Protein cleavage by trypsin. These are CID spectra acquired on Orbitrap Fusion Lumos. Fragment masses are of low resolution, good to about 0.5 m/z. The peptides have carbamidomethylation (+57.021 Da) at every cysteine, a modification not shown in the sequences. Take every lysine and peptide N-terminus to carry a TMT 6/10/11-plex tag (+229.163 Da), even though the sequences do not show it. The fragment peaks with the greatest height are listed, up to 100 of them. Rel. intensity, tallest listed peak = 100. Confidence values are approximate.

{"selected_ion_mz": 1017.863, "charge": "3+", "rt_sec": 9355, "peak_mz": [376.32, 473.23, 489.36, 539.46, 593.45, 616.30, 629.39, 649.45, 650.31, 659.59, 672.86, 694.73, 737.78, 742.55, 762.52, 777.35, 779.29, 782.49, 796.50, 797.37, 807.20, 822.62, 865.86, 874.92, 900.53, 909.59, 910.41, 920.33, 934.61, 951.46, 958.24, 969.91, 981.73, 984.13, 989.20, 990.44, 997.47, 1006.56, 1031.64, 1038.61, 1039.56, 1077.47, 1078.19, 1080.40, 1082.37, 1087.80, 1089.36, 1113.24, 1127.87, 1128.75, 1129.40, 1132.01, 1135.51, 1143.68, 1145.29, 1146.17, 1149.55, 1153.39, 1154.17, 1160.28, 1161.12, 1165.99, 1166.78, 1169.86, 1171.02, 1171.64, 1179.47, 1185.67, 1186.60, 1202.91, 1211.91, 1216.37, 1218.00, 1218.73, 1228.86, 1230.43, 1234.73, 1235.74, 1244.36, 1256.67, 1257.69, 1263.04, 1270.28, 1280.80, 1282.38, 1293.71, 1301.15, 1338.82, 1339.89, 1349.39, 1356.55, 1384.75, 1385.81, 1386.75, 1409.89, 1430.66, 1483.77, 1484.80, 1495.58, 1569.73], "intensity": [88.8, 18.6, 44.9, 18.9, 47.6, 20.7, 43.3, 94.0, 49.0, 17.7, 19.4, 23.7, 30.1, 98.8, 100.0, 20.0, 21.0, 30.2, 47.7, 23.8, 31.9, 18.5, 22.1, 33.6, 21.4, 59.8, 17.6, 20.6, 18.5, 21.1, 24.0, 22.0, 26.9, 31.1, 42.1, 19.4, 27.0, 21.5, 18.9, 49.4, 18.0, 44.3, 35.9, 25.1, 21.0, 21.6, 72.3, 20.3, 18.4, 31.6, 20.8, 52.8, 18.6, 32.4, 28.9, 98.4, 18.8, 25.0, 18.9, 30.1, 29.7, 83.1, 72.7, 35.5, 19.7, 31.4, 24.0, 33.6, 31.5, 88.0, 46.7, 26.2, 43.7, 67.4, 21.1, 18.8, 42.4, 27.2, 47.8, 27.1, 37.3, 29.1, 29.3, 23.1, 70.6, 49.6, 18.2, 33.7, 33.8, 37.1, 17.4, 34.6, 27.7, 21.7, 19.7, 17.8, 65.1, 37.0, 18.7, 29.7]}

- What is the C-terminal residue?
  Lysine, written K.

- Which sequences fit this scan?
  IQDPLIEFAQVCSSDEDILCLK
Posterior probability: 99%

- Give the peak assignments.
  762.52 [y4+]; 742.55 [b11++]; 649.45 [y3+]; 376.32 [y1+]; 1089.36 [b17++]; 1282.38 [b20++]; 1483.77 [b11+]; 909.59 [b6+ or b14++]; 1038.61 [b7+]; 650.31 [y3+ M+1]; 796.50 [b5+]; 489.36 [y2+]; 1234.73 [y8+]; 1484.80 [b11+ M+1]; 1384.75 [b10+]; 1338.82 [b21++]; 1185.67 [b8+]; 1128.75 [y17++]; 1186.60 [b8+ M+1]; 1385.81 [b10+ M+1]; 1235.74 [y8+ M+1]; 1256.67 [b9+]; 958.24 [b15-H2O++]; 797.37 [b5+ M+1]; 865.86 [b13++]; 900.53 [b14-H2O++]; 1031.64 [b16++]; 822.62 [b12++]; 1039.56 [b7+ M+1]

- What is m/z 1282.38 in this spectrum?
  The signal at m/z 1282.38 is annotated b20++: the first 20 residues (IQDPLIEFAQVCSSDEDILC), charge 2+.

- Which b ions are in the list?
  b5, b7, b8, b9, b10, b11, b12, b13, b16, b17, b20 and b21.